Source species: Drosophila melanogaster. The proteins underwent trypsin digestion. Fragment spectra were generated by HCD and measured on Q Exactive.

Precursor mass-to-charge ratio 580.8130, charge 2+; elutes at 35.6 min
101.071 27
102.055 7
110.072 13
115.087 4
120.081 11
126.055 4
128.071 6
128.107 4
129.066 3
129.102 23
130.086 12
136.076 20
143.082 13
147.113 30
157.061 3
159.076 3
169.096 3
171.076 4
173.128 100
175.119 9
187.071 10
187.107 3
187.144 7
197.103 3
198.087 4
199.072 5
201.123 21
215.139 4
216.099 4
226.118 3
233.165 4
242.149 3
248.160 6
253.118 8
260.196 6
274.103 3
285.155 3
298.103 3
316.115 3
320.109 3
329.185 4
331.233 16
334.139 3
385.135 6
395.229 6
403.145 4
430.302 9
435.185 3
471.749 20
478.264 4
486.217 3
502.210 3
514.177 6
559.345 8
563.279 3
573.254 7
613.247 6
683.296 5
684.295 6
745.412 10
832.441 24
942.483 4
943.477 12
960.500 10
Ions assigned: y_1 = 147.113, y_2 = 260.196, y_3 = 331.233, y_4 = 430.302, y_5 = 559.345, y_7 = 745.412, y_8 = 832.441, y_9 = 960.500, b_2 = 201.123, b_3 = 329.185, y_1-18 = 129.102, y_1-17 = 130.086, y_9-18 = 942.483, y_9-17 = 943.477, y_9-18^2 = 471.749, a_2 = 173.128, int. GE-28 = 159.076, int. GE = 187.071, int. QS-18 = 198.087, int. QS = 216.099, int. IQ = 242.149, int. SGE = 274.103, int. GEE-18 = 298.103, int. GEE = 316.115, int. SGEE = 403.145, imm Q = 101.071, imm E = 102.055
Likeliest peptide: SIQSGEEVAIK
Posterior probability: 0.99
Modified residues: none | Elemental formula: C49H85N13O19 | Calculated monoisotopic mass: 1159.6085 Da | Bonds covered: 8 of 10 | Taxon: Drosophila melanogaster | Order not shown by the fragments: S1-I2, G5-E6